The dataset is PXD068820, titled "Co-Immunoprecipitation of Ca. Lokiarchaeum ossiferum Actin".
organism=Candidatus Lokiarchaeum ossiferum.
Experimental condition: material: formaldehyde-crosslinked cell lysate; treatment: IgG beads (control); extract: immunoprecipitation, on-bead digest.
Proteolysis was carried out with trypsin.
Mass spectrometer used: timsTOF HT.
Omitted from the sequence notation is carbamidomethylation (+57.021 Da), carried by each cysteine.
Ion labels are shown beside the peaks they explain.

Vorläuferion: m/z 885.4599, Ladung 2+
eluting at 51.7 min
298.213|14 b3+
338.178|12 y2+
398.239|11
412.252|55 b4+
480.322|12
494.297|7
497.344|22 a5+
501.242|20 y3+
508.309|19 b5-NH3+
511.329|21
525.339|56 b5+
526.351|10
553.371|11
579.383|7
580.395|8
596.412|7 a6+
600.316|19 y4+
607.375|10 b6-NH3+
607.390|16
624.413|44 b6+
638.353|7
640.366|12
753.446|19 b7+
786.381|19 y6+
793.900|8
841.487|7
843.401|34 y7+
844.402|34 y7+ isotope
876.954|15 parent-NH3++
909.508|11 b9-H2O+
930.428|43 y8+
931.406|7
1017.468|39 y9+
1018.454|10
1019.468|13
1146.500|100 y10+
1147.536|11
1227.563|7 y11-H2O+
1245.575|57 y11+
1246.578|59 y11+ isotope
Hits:
1. ALLNLVESSGGEVYYR | very high
Modified residues: none | Formula: C79H124N20O26 | Monoisotopic mass: 1768.8996 Da | Precursor mass error: +3.2 ppm | Intensity explained: 80% | Bond coverage: 11 of 15 | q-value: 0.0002 | From protein: Glucose import ATP-binding protein GlcV (NEF87_000727, A0ABY6HNI6) | Location: 75-90 | Precursor neutral mass: 1768.905 Da